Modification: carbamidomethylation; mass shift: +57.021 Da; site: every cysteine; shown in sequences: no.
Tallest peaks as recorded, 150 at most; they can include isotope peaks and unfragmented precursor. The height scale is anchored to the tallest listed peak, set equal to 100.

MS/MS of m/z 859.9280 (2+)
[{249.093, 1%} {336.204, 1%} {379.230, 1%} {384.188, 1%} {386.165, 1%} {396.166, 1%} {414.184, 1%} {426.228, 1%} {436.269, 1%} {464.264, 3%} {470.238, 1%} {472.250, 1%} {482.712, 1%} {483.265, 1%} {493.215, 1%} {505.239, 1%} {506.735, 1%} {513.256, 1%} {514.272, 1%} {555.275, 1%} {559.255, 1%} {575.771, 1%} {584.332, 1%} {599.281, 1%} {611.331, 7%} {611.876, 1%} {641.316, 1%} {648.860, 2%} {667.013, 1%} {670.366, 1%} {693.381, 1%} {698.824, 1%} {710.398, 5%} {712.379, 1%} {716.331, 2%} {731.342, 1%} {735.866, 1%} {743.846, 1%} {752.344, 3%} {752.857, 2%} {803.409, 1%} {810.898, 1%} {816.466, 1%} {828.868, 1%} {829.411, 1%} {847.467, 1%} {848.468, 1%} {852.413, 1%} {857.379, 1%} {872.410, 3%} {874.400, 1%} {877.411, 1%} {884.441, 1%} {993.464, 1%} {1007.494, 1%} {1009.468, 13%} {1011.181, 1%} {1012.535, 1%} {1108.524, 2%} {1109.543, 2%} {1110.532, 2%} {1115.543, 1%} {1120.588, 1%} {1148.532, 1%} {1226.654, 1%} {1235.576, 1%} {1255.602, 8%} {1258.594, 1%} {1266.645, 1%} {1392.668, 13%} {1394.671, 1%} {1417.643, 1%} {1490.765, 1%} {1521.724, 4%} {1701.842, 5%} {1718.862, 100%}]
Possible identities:
1. VVQHFVHCIETHGR - 0.99
Chemical formula: C75H115N25O20S
Precursor mass error: -3.3 ppm
Neutral mass: 1717.841 Da
Residues the ladder does not order: V1-Q3, T11-R14
Identified fragments: precursor 1718.862, y11 1392.668, y8 1009.468, y10 1255.602, b5 611.331, b6 710.398, y7 872.410, b4 464.264, y12-NH3(2+) 752.344, y9 1108.524, y4 470.238, y5 599.281, b9 1120.588, b7 847.467, a4 436.269, b8 1007.494, y6 712.379, y8(2+) 505.239, b12-NH3(2+) 735.866, b6-NH3 693.381

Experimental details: Sample: Homo sapiens. Enzyme: trypsin. The spectra were recorded on timsTOF Pro. Note that fragments of known charge are reported as if singly charged.